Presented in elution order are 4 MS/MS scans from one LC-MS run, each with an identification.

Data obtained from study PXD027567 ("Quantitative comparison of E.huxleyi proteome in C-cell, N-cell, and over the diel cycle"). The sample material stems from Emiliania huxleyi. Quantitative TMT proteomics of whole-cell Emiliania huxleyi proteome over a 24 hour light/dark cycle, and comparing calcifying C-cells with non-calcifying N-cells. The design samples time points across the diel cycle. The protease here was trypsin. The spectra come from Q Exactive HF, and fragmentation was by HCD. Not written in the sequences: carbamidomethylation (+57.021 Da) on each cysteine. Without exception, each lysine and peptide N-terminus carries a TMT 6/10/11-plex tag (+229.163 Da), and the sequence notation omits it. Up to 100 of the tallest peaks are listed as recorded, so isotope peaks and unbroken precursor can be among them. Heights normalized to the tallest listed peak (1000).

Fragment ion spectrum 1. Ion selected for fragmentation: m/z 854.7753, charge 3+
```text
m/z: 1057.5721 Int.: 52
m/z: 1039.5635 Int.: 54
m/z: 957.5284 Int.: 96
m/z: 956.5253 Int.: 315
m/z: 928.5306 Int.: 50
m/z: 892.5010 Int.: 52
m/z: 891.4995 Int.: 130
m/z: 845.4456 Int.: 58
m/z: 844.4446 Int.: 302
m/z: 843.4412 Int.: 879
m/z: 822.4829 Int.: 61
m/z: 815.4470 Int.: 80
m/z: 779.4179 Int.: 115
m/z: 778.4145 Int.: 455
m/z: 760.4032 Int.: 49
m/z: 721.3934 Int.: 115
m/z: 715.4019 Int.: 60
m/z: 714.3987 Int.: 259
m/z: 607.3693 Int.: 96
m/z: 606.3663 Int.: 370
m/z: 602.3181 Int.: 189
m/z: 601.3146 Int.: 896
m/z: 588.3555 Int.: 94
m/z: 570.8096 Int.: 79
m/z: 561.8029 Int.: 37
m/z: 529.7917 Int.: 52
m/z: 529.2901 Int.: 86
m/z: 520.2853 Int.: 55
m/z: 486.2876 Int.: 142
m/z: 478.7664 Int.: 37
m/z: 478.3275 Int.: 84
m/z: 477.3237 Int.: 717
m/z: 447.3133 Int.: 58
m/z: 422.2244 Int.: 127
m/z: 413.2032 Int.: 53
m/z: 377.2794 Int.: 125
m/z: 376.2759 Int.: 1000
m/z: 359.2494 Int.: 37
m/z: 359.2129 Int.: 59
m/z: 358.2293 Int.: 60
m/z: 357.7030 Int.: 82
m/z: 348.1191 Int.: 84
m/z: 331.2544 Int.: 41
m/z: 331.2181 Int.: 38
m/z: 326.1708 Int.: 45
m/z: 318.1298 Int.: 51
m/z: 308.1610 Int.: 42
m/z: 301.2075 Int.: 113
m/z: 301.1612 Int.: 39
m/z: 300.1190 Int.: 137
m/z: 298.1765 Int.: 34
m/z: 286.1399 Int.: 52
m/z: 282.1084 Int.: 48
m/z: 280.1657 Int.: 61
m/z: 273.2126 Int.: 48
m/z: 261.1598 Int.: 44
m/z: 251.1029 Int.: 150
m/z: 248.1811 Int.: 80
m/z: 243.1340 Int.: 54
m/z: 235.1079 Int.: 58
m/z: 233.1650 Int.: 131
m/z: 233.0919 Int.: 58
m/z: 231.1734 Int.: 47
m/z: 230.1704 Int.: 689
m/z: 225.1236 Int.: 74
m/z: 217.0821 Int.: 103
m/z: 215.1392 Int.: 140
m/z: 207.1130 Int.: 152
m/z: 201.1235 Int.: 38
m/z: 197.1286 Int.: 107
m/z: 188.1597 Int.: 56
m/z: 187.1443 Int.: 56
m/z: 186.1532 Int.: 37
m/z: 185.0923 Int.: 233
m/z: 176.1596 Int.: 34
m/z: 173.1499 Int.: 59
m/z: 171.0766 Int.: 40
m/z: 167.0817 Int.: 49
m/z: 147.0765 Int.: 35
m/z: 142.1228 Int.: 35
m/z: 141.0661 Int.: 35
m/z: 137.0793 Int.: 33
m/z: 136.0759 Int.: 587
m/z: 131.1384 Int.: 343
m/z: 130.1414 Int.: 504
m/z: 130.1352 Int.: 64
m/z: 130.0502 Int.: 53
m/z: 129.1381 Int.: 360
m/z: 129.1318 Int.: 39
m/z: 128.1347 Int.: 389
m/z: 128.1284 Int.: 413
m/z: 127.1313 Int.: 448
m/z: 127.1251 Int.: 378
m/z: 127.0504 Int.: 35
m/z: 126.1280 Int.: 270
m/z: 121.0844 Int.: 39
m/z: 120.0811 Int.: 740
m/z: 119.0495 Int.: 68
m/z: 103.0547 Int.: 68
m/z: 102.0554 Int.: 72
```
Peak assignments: 376.2759: y1+, 477.3237: y2+, 606.3663: y3+, 721.3934: y4+, 778.4145: y5+, 891.4995: y6+, 301.2075: b1+, 358.2293: b2+, 486.2876: b3+, 601.3146: b4+, 714.3987: b5+, 843.4412: b6+, 956.5253: b7+, 1057.5721: b8+, 359.2494: y1-NH3+, 588.3555: y3-H2O+, 760.4032: y5-H2O+, 1039.5635: b8-H2O+, 273.2126: a1+, 815.4470: a6+, 928.5306: a7+, 187.1443: internal-LT-CO, 197.1286: internal-LT-H2O, 207.1130: internal-SF-CO, 215.1392: internal-LT, 217.0821: internal-TD, 225.1236: internal-LE-H2O, 233.0919: internal-YS-H2O, 233.1650: internal-FL-CO, 235.1079: internal-SF, 243.1340: internal-LE, 251.1029: internal-YS, 261.1598: internal-FL, 286.1399: internal-LGD, 300.1190: internal-TTD-H2O, 318.1298: internal-TTD, 102.0554: Imm-E, 120.0811: Imm-F, 136.0759: Imm-Y, 230.1704: whole tag, 126.1280: reporter, 127.1251: reporter, 127.1313: reporter, 128.1284: reporter, 128.1347: reporter, 129.1318: reporter, 129.1381: reporter, 130.1352: reporter, 130.1414: reporter, 131.1384: reporter, 121.0844: Imm-F isotope, 137.0793: Imm-Y isotope, 231.1734: whole tag isotope, 377.2794: y1+ isotope, 478.3275: y2+ isotope, 602.3181: b4+ isotope, 607.3693: y3+ isotope, 715.4019: b5+ isotope, 779.4179: y5+ isotope, 844.4446: b6+ isotope, 845.4456: b6+ 2nd isotope, 892.5010: y6+ isotope, 957.5284: b7+ isotope
Candidate sequences:
1. AGQDLELTTDYSFLGDETK at M+1	near certain
Modifications: only the fixed ones; Molecular formula: C107[13C]8H179N23[15N]2O40; Matched intensity: 86%; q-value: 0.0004; Order taken from the database: T9-F13

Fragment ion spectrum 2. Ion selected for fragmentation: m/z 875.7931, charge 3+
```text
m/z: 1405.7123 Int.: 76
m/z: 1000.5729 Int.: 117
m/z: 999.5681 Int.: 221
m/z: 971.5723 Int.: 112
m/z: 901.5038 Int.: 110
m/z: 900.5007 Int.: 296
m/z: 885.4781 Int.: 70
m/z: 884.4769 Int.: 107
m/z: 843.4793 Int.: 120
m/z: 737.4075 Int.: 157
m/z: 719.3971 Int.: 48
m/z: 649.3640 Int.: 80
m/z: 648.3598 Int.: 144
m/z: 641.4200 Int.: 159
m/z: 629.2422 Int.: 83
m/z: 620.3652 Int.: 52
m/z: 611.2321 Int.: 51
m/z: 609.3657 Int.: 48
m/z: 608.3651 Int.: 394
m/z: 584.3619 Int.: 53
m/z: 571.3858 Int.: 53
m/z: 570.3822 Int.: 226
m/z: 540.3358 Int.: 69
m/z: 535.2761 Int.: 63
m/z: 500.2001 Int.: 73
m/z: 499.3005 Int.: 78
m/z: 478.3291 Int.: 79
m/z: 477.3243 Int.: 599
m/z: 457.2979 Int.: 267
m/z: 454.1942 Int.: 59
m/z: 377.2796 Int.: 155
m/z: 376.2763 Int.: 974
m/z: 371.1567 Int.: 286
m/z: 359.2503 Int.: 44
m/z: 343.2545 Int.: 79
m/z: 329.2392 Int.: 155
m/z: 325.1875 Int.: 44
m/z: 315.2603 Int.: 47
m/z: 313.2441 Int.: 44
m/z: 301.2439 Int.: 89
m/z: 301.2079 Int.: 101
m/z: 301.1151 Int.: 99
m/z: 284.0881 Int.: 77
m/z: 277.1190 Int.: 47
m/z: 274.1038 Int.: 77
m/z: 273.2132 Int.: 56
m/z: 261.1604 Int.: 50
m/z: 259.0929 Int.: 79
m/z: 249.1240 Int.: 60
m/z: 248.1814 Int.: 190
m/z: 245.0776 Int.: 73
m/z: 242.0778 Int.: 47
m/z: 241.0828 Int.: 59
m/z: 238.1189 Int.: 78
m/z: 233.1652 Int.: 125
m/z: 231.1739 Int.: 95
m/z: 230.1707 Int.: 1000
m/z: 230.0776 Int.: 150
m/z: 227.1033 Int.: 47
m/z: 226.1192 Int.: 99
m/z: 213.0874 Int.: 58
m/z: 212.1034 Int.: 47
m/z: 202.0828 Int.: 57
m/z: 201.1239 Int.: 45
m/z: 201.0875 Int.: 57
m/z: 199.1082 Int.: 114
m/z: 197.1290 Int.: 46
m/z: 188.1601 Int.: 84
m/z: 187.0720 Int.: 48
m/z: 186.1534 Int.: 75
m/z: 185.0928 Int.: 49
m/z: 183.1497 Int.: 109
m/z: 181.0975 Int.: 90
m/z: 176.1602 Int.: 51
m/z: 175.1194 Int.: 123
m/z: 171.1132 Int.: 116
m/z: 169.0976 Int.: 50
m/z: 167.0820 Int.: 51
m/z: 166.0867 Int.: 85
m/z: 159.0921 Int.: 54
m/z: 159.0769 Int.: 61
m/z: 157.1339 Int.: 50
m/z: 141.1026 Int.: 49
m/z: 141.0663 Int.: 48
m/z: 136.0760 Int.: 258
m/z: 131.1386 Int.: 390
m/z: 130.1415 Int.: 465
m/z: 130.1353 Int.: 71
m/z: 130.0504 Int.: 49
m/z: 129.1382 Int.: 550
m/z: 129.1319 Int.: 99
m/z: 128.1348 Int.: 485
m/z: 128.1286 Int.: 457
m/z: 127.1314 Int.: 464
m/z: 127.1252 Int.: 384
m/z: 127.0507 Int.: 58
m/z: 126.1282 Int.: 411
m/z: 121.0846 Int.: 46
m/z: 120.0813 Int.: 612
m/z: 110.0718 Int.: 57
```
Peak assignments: 376.2763: y1+, 477.3243: y2+, 608.3651: y3+, 737.4075: y4+, 884.4769: y5+, 329.2392: b1+, 457.2979: b2+, 570.3822: b3+, 641.4200: b4+, 843.4793: b6+, 900.5007: b7+, 999.5681: b8+, 359.2503: y1-NH3+, 719.3971: y4-H2O+, 301.2439: a1+, 971.5723: a8+, 141.0663: internal-AS-H2O, 159.0769: internal-AS, 171.1132: internal-PT-CO, 181.0975: internal-PT-H2O, 197.1290: internal-VP, 199.1082: internal-PT, 233.1652: internal-LF-CO, 241.0828: internal-EE-H2O, 245.0776: internal-DE, 249.1240: internal-FE-CO, 259.0929: internal-EE, 261.1604: internal-LF, 274.1038: internal-ASD, 277.1190: internal-FE, 371.1567: internal-PTGD, 500.2001: internal-PTGDE, 629.2422: internal-PTGDEE, 120.0813: Imm-F, 230.1707: whole tag, 126.1282: reporter, 127.1252: reporter, 127.1314: reporter, 128.1286: reporter, 128.1348: reporter, 129.1319: reporter, 129.1382: reporter, 130.1353: reporter, 130.1415: reporter, 131.1386: reporter, 121.0846: Imm-F isotope, 231.1739: whole tag isotope, 377.2796: y1+ isotope, 478.3291: y2+ isotope, 571.3858: b3+ isotope, 609.3657: y3+ isotope, 885.4781: y5+ isotope, 901.5038: b7+ isotope, 1000.5729: b8+ isotope
Candidate sequences:
1. VQLASDGVPTGDEELFEMTK at M+1	near certain
Modifications: only the fixed ones; Molecular formula: C109[13C]8H188N24[15N]2O39S; Matched intensity: 77%; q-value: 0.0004; Order taken from the database: S5-D6, P9-L15

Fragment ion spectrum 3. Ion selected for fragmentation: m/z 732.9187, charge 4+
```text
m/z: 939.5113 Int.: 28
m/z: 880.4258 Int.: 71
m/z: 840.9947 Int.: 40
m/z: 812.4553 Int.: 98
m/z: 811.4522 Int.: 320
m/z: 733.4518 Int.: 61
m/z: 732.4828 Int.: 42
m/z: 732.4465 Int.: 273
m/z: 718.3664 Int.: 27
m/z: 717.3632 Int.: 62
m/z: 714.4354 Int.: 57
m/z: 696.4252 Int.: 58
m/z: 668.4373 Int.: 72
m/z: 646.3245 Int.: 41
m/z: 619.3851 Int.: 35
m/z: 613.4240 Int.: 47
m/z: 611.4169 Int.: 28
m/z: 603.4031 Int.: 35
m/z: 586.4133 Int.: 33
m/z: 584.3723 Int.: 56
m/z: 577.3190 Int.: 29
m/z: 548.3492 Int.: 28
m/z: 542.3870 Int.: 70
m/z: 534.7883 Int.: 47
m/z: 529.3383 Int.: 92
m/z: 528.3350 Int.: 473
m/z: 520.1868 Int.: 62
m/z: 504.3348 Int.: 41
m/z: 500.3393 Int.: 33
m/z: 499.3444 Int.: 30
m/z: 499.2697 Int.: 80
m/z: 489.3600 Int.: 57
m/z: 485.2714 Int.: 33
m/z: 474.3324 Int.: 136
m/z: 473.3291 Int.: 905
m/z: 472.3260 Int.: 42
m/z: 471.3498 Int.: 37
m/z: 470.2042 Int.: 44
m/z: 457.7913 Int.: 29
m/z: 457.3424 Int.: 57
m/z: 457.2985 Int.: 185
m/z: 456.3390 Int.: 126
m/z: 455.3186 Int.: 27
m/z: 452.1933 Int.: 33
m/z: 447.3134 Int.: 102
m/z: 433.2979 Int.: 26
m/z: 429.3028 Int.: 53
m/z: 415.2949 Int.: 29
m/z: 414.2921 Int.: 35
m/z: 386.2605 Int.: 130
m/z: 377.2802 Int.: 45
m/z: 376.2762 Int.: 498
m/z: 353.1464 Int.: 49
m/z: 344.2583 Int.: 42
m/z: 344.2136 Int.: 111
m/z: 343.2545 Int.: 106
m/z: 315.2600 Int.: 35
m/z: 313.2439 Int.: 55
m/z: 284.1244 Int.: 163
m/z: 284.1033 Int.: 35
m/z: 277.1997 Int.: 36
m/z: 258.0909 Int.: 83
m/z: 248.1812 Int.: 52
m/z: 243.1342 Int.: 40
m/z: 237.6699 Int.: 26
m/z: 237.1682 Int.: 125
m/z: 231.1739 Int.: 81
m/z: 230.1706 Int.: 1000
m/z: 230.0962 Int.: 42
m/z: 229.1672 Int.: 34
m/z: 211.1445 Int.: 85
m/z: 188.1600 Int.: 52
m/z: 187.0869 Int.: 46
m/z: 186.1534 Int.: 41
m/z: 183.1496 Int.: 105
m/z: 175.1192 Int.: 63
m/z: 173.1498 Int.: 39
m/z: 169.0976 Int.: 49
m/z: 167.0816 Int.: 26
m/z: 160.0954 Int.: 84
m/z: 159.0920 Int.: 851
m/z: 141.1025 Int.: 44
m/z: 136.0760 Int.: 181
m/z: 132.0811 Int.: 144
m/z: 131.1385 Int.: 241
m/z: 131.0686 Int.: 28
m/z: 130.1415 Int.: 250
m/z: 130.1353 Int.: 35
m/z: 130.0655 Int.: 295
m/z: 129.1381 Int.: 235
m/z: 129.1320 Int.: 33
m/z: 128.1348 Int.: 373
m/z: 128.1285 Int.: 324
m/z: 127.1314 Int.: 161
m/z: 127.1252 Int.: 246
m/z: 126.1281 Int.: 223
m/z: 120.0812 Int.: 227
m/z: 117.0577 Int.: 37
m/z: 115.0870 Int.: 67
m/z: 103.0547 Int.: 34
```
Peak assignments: 376.2762: y1+, 473.3291: y2+, 237.1682: y2++, 586.4133: y3+, 344.2136: b1+, 457.2985: b2+, 528.3350: b3+, 696.4252: b5+, 811.4522: b6+, 840.9947: b12++, 455.3186: y2-H2O+, 429.3028: a2+, 500.3393: a3+, 141.1025: internal-AP-CO, 169.0976: internal-AP, 183.1496: internal-LP-CO, 211.1445: internal-LP, 230.0962: internal-PC-CO, 258.0909: internal-PC, 284.1244: internal-PAD, 470.2042: internal-PADW, 471.3498: internal-LK, 520.1868: internal-PCFD, 542.3870: internal-ALK, 613.4240: internal-AALK, 120.0812: Imm-F, 159.0920: Imm-W, 230.1706: whole tag, 126.1281: reporter, 127.1252: reporter, 127.1314: reporter, 128.1285: reporter, 128.1348: reporter, 129.1320: reporter, 129.1381: reporter, 130.1353: reporter, 130.1415: reporter, 131.1385: reporter, 160.0954: Imm-W isotope, 231.1739: whole tag isotope, 237.6699: y2++ isotope, 377.2802: y1+ isotope, 474.3324: y2+ isotope, 529.3383: b3+ isotope, 812.4553: b6+ isotope
Candidate sequences:
1. NLAPADWAAALKPCFDAALPK at M+1	very likely
Modifications: only the fixed ones; Molecular formula: C127[13C]12H218N29[15N]3O34S; Matched intensity: 71%; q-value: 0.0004; Order taken from the database: P4-A5, W7-K12, P13-A18

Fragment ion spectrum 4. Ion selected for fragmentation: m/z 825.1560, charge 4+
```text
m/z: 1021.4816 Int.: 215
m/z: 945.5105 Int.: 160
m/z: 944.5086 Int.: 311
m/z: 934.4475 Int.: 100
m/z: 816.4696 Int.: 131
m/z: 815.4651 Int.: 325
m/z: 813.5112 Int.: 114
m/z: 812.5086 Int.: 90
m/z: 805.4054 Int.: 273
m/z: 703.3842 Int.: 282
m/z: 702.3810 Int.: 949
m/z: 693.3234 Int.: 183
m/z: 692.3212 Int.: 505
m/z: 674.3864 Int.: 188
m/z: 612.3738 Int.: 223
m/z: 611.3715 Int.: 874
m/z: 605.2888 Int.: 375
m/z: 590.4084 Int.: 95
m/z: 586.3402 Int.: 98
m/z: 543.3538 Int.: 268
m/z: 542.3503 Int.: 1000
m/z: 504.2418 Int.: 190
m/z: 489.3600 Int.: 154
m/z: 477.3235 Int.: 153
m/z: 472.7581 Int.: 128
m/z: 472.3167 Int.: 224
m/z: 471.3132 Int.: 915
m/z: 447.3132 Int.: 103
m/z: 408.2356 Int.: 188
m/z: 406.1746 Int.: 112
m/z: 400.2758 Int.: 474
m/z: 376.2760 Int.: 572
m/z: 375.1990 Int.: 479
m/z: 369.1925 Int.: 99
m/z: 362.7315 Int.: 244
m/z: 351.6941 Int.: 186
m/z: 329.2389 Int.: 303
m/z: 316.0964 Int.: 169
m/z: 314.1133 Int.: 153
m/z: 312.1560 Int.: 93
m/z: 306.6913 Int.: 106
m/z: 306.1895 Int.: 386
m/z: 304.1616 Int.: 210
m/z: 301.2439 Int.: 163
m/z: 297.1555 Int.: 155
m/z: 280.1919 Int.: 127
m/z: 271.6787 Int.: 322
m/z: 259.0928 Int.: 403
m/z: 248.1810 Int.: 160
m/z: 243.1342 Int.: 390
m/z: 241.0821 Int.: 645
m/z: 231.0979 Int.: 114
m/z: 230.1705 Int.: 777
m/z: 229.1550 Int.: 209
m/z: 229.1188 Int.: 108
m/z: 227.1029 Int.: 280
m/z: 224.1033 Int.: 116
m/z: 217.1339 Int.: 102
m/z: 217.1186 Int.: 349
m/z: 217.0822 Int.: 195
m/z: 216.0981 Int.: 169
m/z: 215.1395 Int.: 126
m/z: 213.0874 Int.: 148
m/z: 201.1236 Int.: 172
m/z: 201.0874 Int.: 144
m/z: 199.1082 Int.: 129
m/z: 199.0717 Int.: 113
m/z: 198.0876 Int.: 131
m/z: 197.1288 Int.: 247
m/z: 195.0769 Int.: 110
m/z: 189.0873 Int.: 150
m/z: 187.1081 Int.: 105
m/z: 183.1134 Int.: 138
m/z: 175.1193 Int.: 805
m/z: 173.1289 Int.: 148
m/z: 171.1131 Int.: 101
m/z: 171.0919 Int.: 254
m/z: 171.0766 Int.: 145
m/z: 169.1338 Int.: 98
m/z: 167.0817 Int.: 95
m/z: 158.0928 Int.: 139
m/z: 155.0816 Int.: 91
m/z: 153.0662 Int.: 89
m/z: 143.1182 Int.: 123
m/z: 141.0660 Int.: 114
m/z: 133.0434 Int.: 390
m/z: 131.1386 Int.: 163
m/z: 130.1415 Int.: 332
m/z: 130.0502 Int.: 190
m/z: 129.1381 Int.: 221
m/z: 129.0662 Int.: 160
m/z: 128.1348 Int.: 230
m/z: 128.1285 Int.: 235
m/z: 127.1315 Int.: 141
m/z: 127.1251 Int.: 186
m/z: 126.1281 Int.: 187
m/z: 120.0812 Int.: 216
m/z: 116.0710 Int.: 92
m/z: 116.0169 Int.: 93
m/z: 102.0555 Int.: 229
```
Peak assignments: 175.1193: y1+, 304.1616: y2+, 375.1990: y3+, 504.2418: y4+, 605.2888: y5+, 692.3212: y6+, 805.4054: y7+, 934.4475: y8+, 1021.4816: y9+, 329.2389: b1+, 400.2758: b2+, 471.3132: b3+, 542.3503: b4+, 702.3810: b5+, 815.4651: b6+, 944.5086: b7+, 158.0928: y1-NH3+, 301.2439: a1+, 674.3864: a5+, 102.0555: Imm-E, 133.0434: Imm-C(cam), 230.1705: whole tag, 126.1281: reporter, 127.1251: reporter, 127.1315: reporter, 128.1285: reporter, 128.1348: reporter, 129.1381: reporter, 130.1415: reporter, 131.1386: reporter, 472.3167: b3+ isotope, 543.3538: b4+ isotope, 693.3234: y6+ isotope, 703.3842: b5+ isotope, 816.4696: b6+ isotope, 945.5105: b7+ isotope
Candidate sequences:
1. VAAACLEEECSVNTVEGLISELSTEAER at M+2	near certain
Modifications: only the fixed ones; Molecular formula: C133[13C]4H228N35[15N]O53S2; Matched intensity: 51%; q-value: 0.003; Order taken from the database: E8-I19